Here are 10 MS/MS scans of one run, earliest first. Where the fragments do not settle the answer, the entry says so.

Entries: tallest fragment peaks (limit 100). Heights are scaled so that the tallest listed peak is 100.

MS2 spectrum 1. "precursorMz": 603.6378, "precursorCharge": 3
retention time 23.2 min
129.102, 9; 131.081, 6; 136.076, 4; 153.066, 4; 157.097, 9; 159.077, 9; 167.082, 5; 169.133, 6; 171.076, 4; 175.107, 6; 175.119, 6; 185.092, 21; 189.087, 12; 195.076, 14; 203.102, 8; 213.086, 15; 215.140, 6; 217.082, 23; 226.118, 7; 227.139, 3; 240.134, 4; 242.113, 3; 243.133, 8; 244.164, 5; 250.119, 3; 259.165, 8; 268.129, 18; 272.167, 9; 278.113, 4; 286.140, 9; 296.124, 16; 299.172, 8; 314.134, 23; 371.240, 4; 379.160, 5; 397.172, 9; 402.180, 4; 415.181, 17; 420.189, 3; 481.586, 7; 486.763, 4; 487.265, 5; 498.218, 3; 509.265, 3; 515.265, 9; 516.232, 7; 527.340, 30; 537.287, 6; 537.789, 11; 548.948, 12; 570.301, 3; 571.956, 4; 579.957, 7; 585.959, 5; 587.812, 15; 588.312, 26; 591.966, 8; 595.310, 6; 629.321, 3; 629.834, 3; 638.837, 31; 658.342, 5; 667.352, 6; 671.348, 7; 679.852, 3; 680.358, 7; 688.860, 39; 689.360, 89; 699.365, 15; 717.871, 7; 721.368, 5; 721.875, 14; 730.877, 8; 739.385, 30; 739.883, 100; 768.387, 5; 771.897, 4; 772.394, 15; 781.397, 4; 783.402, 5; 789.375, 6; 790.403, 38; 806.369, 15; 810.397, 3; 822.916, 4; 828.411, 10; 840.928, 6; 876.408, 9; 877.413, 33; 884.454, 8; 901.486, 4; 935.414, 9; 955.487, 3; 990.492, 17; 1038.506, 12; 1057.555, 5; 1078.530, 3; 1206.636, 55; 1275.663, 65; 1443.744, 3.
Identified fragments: 1275.663 = y_12; 688.860 = y_13²⁺; 527.340 = y_4; 739.385 = y_14²⁺; 314.134 = b_3-H2O; 415.181 = b_4-H2O; 213.086 = b_2-H2O; 587.812 = y_11²⁺; 730.877 = y_14-NH3²⁺; 884.454 = y_8-NH3; 203.102 = a_2; 516.232 = b_5-H2O; 175.119 = y_1; 537.287 = y_10²⁺; 783.402 = y_7-NH3; 781.397 = y_15-NH3²⁺; 486.763 = y_9²⁺; 901.486 = y_8; 371.240 = y_3; 955.487 = y_9-NH3; 679.852 = y_13-H2O²⁺
Peptide: (+42.01)-STTTTTTTATTGDRVPR
Probability correct: 0.99

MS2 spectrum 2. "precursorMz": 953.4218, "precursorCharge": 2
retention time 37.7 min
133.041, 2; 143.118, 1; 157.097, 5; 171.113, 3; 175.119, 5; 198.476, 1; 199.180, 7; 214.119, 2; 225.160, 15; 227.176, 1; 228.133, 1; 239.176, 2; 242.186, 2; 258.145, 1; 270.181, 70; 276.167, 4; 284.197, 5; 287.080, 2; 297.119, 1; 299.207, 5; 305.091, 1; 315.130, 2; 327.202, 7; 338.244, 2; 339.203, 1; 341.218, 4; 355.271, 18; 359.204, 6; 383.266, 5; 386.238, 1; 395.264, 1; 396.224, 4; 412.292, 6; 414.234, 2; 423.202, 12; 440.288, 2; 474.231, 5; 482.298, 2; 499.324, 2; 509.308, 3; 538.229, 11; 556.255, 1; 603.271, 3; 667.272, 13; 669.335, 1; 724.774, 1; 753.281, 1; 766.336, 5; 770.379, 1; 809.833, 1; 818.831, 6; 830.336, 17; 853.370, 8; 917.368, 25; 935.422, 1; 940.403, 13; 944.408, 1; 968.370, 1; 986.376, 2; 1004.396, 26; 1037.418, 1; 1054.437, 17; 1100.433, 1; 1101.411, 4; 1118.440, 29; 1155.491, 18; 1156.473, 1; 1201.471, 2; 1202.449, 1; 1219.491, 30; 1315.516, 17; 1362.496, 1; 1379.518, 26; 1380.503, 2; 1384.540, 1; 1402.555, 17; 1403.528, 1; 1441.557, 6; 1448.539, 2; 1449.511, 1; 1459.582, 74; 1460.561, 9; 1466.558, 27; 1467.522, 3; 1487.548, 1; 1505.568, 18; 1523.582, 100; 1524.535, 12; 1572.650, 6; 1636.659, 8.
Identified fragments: 1523.582 = y_13; 1459.582 = y_13-CH4SO; 270.181 = b_3; 1219.491 = y_10; 1118.440 = y_9; 1466.558 = y_12; 1379.518 = y_11; 1004.396 = y_8; 917.368 = y_7; 1155.491 = y_10-CH4SO; 1505.568 = y_13-H2O; 355.271 = a_4; 1402.555 = y_12-CH4SO; 1315.516 = y_11-CH4SO; 1054.437 = y_9-CH4SO; 830.336 = y_6; 667.272 = y_5; 940.403 = y_8-CH4SO; 423.202 = y_3; 538.229 = y_4; 853.370 = y_7-CH4SO; 1636.659 = y_14; 199.180 = internal LI-CO; 818.831 = y_14²⁺; 1572.650 = y_14-CH4SO; 412.292 = a_5; 359.204 = y_3-CH4SO; 383.266 = b_4; 175.119 = y_1; 157.097 = b_2; 766.336 = y_6-CH4SO; 474.231 = y_4-CH4SO; 284.197 = internal GLI; 341.218 = internal GLIG; 276.167 = y_2; 1101.411 = y_9-NH3; 603.271 = y_5-CH4SO; 509.308 = b_6-H2O; 171.113 = internal GL; 287.080 = internal GSC(+57.02)-H2O; 1201.471 = y_10-H2O; 242.186 = a_3; 1448.539 = y_12-H2O; 440.288 = b_5; 305.091 = internal GSC(+57.02); 258.145 = internal IGS; 753.281 = y_13-H2O²⁺; 944.408 = precursor-H2O²⁺; 143.118 = internal GL-CO; 227.176 = internal LI; 669.335 = b_7-H2O; 724.774 = y_12-H2O²⁺; 1100.433 = y_9-H2O; 809.833 = y_14-H2O²⁺; 1362.496 = y_11-NH3
Peptide: VGLIGSC(+57.02)TNSSYEDM(+15.99)TR
Probability correct: 0.99

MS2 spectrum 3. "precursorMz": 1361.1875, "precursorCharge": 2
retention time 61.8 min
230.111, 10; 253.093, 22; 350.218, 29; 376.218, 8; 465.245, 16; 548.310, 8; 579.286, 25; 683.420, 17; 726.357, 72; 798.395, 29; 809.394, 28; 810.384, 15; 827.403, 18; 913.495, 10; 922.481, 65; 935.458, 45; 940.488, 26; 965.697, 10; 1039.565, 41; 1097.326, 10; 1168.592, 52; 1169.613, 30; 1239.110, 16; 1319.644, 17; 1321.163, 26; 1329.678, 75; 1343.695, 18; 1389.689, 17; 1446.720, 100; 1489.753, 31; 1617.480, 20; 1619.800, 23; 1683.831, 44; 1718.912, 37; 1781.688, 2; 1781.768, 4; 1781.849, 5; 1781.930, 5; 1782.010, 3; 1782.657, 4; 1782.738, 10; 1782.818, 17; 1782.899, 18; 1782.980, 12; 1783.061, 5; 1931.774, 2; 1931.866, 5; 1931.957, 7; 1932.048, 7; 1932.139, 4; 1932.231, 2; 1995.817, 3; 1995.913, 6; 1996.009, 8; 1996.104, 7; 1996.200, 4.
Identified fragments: 726.357 = b_6; 922.481 = b_8-H2O; 1168.592 = b_10; 935.458 = y_8; 1039.565 = b_9; 1489.753 = y_14-CH4SO; 798.395 = y_7; 350.218 = b_3; 809.394 = b_7-H2O; 940.488 = b_8; 579.286 = b_5; 253.093 = internal HD; 827.403 = b_7; 465.245 = b_4; 810.384 = b_7-NH3; 230.111 = internal TQ; 376.218 = y_3; 548.310 = y_5; 1996.009 = y_18; 1781.849 = y_16
Peptide: VIHDNFTIVEGLM(+15.99)TTVHSYTATQK
Probability correct: 0.99

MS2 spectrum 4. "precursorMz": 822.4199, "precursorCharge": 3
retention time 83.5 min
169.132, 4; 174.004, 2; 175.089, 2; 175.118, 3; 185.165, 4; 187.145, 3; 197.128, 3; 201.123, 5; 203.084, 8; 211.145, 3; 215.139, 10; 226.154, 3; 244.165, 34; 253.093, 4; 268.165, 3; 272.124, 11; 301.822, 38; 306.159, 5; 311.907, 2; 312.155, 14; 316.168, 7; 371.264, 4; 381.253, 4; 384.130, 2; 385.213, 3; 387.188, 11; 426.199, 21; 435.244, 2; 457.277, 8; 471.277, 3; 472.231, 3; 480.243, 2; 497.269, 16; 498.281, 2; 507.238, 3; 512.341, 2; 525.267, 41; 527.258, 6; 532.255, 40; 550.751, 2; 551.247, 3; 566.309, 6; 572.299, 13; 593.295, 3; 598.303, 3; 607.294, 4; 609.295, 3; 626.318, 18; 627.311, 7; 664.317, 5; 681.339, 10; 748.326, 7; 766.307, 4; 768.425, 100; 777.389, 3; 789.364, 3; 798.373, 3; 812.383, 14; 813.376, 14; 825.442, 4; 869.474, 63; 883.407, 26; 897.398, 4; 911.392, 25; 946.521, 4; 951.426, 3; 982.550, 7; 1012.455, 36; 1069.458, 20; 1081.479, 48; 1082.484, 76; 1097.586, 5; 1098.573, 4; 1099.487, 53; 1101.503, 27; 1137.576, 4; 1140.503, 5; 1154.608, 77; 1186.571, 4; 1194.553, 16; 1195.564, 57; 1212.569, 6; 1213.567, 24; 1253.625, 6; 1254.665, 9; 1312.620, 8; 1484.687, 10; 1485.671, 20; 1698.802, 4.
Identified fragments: 768.425 = y_7; 1154.608 = y_11; 869.474 = y_8; 1099.487 = b_10; 1081.479 = b_10-H2O; 525.267 = internal PVDNV; 1012.455 = b_9; 244.165 = y_2; 883.407 = b_8; 426.199 = internal PVDN; 1194.553 = b_11-H2O; 812.383 = b_7; 312.155 = internal PVD; 572.299 = y_5; 272.124 = internal VGD; 387.188 = internal GDIT; 681.339 = b_6; 215.139 = internal IT; 457.277 = y_4; 203.084 = b_2; 316.168 = b_3; 982.550 = y_9; 1212.569 = b_11; 566.309 = b_5; 1097.586 = y_10; 201.123 = internal SL; 169.132 = internal PV-CO; 1137.576 = y_11-NH3; 253.093 = internal HD; 187.145 = internal IT-CO; 226.154 = y_2-H2O; 197.128 = internal PV; 175.089 = a_2; 435.244 = y_8²⁺; 384.130 = internal HDM
Peptide: MALIHDMAESLVGDITPVDNVPK
Probability correct: 0.99

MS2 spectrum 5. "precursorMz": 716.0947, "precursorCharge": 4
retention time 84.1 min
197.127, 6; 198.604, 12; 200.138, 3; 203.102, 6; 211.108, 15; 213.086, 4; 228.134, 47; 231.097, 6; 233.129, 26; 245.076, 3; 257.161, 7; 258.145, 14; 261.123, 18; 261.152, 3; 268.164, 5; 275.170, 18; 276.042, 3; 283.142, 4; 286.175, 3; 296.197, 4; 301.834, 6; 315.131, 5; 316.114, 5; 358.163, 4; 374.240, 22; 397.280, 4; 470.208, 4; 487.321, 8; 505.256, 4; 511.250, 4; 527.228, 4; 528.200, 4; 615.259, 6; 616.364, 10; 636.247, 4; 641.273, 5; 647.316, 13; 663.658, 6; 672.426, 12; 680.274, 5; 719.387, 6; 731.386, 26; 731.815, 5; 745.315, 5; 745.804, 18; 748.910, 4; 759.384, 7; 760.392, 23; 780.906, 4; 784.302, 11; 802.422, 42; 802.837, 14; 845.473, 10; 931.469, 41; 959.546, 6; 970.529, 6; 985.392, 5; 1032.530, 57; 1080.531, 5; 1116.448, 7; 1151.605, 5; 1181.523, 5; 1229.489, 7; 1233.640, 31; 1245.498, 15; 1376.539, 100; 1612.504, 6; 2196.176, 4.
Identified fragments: 228.134 = b_2; 802.422 = y_7; 931.469 = y_8; 731.386 = y_6; 374.240 = y_3; 275.170 = y_2; 211.108 = b_2-NH3; 258.145 = y_2-NH3; 784.302 = internal PC(+57.02)HIEM(+15.99); 616.364 = y_5; 487.321 = y_4; 257.161 = y_2-H2O; 316.114 = internal EAD; 527.228 = internal HIEM(+15.99); 200.138 = a_2
Peptide: INPYMSNPC(+57.02)HIEM(+15.99)ILTEADEIVQK
Probability correct: 0.60
Runners-up: INPYM(+15.99)SNPC(+57.02)HIEMILTEADEIVQK (0.30)

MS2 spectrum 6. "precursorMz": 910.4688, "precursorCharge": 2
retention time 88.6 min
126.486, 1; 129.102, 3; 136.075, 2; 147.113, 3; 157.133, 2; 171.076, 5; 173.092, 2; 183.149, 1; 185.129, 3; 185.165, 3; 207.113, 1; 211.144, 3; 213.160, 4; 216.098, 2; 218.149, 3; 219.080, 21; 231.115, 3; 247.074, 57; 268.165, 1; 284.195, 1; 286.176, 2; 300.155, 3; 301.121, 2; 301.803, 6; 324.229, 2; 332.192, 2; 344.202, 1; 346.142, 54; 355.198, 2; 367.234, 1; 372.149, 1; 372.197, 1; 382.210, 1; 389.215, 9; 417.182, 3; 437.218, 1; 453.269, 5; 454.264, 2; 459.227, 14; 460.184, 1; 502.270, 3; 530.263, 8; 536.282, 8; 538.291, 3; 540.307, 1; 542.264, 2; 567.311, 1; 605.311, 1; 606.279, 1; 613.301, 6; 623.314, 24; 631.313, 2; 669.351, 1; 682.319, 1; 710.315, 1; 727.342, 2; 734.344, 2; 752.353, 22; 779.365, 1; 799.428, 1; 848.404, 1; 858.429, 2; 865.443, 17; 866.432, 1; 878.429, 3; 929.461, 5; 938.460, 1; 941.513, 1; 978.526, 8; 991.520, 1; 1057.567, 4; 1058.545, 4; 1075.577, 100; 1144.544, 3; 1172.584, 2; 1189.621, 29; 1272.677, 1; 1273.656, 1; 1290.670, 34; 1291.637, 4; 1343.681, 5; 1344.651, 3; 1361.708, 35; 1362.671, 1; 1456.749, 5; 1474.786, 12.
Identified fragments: 1075.577 = y_10; 247.074 = b_2; 346.142 = b_3; 1361.708 = y_13; 1290.670 = y_12; 1189.621 = y_11; 623.314 = y_6; 752.353 = y_7; 219.080 = a_2; 865.443 = y_8; 459.227 = b_4; 1474.786 = y_14; 389.215 = y_4; 530.263 = b_5; 536.282 = y_5; 978.526 = y_9; 613.301 = b_6-H2O; 453.269 = internal PLLE; 1343.681 = y_13-H2O; 1057.567 = y_10-H2O; 1058.545 = y_10-NH3; 213.160 = internal VL; 538.291 = y_10²⁺; 502.270 = a_5; 129.102 = y_1-H2O; 185.129 = internal LA; 185.165 = internal VL-CO; 147.113 = y_1; 211.144 = internal PL; 218.149 = y_2; 231.115 = internal MV; 332.192 = y_3; 1172.584 = y_11-NH3; 727.342 = b_7-H2O; 324.229 = internal PLL; 216.098 = internal TN; 157.133 = internal LA-CO; 173.092 = internal AT; 734.344 = y_7-H2O; 631.313 = b_6; 286.176 = internal LAT; 183.149 = internal PL-CO; 268.165 = internal LAT-H2O; 344.202 = internal MVL; 284.195 = internal VLA; 938.460 = b_9-NH3
Peptide: DMVLATNPLLESFGNAK
Probability correct: 0.99

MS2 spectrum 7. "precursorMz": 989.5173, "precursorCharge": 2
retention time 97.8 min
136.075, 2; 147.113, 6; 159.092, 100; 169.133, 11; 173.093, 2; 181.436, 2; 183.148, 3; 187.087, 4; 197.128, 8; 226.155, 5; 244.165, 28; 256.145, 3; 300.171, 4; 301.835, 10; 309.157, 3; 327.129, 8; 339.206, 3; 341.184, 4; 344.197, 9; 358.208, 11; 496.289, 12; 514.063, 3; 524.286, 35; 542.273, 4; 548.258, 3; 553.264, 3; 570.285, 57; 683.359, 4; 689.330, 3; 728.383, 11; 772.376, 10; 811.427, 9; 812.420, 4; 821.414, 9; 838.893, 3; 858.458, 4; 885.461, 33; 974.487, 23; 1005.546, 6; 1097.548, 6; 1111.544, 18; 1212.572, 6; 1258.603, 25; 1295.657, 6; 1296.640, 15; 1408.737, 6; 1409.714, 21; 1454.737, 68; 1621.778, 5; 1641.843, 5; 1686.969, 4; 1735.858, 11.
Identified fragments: 159.092 = imm W; 1454.737 = y_12; 570.285 = y_5; 524.286 = b_4; 244.165 = y_2; 1258.603 = y_10; 974.487 = y_8; 1111.544 = y_9; 496.289 = a_4; 358.208 = y_3; 772.376 = internal PVFHYQ; 811.427 = y_7; 344.197 = internal PVF; 197.128 = a_2; 327.129 = internal PDN; 1408.737 = b_11; 1295.657 = b_10; 147.113 = y_1; 226.155 = y_2-H2O; 300.171 = internal LW; 341.184 = y_3-NH3; 542.273 = internal HYQI; 553.264 = y_5-NH3; 136.075 = imm Y
Peptide: (-17.03)-QILWPVFHYQIPDNPK
Probability correct: 0.99

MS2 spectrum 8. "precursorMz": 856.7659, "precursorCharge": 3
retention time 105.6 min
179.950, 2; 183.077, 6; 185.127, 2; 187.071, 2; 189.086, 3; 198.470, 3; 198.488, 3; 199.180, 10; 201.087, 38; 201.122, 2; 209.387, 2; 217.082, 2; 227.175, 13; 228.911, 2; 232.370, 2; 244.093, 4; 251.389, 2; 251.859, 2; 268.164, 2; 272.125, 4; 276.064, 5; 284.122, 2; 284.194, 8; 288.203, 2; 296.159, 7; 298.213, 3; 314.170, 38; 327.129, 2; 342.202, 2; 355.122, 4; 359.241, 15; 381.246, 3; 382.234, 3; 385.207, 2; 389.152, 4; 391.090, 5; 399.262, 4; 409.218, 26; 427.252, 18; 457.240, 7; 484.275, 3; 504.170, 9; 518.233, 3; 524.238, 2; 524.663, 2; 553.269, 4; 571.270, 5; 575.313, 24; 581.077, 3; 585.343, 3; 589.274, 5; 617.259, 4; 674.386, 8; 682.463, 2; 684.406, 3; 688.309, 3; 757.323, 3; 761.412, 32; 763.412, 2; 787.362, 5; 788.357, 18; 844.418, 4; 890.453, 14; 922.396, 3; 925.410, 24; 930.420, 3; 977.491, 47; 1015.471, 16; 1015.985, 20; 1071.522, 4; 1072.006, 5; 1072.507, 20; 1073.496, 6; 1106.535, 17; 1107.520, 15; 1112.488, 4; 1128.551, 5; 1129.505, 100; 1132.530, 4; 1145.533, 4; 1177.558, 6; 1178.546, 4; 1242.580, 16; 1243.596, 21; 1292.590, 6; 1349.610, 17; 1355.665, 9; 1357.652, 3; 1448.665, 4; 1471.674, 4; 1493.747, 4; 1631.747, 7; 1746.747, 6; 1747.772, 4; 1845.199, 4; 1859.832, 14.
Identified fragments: 1129.505 = y_9; 314.170 = b_3; 201.087 = b_2; 409.218 = y_3; 925.410 = y_7; 788.357 = y_6; 427.252 = b_4; 1242.580 = y_10; 1355.665 = y_11; 504.170 = internal LDC(+57.02)D; 284.194 = internal LLG; 296.159 = b_3-H2O; 183.077 = b_2-H2O; 391.090 = internal DC(+57.02)D; 1112.488 = y_9-NH3; 1071.522 = y_18²⁺; 298.213 = internal ALL; 524.238 = y_4; 342.202 = internal ILD
Peptide: EALLLGILDC(+57.02)DLIGFHTYDYAR
Probability correct: 0.90

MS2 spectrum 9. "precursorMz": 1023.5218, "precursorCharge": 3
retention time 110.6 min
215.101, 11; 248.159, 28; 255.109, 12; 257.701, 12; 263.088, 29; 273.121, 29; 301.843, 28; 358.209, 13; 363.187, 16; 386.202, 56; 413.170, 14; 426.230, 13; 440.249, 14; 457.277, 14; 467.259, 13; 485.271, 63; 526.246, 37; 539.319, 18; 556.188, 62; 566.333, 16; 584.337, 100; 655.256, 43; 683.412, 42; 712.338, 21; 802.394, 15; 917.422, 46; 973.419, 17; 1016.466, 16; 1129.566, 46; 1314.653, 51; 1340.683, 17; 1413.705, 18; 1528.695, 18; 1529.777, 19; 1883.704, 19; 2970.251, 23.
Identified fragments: 584.337 = b_6; 485.271 = b_5; 386.202 = b_4; 1314.653 = y_11; 917.422 = y_7; 1129.566 = y_9; 683.412 = b_7; 526.246 = y_4; 273.121 = b_3; 248.159 = y_2; 1413.705 = y_12; 363.187 = y_3; 566.333 = b_6-H2O; 802.394 = y_6; 457.277 = a_5; 358.209 = a_4; 467.259 = b_5-H2O; 255.109 = b_3-H2O; 215.101 = internal DV
Peptide: GSQLVVVPFNQGSVQDVNALVDYIYDTK
Probability correct: 0.90

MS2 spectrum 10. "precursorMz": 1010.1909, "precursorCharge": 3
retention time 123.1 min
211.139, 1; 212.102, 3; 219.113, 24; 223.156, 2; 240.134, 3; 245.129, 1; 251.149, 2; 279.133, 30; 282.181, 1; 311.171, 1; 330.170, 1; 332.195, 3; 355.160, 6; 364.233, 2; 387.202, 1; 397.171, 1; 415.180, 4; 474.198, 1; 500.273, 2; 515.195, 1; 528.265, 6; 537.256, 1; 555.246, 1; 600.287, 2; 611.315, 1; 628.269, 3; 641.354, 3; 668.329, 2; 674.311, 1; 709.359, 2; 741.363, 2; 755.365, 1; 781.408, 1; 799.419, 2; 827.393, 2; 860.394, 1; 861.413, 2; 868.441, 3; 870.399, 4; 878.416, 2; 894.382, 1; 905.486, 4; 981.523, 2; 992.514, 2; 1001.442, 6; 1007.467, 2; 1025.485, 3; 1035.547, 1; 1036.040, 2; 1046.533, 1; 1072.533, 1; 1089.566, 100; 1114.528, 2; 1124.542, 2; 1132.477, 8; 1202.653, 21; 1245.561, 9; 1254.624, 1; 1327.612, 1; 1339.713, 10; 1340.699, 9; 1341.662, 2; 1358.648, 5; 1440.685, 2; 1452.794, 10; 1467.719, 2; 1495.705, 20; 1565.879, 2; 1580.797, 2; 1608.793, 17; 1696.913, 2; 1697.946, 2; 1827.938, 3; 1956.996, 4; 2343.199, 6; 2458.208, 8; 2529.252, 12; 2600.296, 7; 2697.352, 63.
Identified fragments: 1089.566 = y_10; 2697.352 = y_24; 219.113 = b_2; 1202.653 = y_11; 2529.252 = y_22; 1452.794 = y_13; 1339.713 = y_12; 2458.208 = y_21; 2600.296 = y_23; 2343.199 = y_20; 355.160 = internal PAAD; 1956.996 = y_17; 905.486 = y_8; 332.195 = b_3; 240.134 = internal PAA; 1827.938 = y_16; 1565.879 = y_14; 251.149 = internal LH; 992.514 = y_9; 668.329 = b_7-H2O; 364.233 = internal ILH; 1696.913 = y_15; 709.359 = y_6; 223.156 = internal LH-CO; 1072.533 = b_10; 387.202 = internal C(+57.02)LL; 282.181 = internal LPA; 245.129 = internal MI; 1035.547 = y_18²⁺
Peptide: AFLPAADC(+57.02)LLEMMILHLPSPVTAQAYR
Probability correct: 0.99

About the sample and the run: Sample organism: Sordaria macrospora. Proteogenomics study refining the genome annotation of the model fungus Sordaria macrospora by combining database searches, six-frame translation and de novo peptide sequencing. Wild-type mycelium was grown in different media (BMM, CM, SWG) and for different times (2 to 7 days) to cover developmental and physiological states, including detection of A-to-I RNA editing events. Sample conditions: strain: R19027 (wild type); genotype: wild type; genome: PRJNA391581; material: mycelium; time: 7 days; medium: BMM liquid medium; method: trypsin digestion, pH 8. Protein cleavage by trypsin.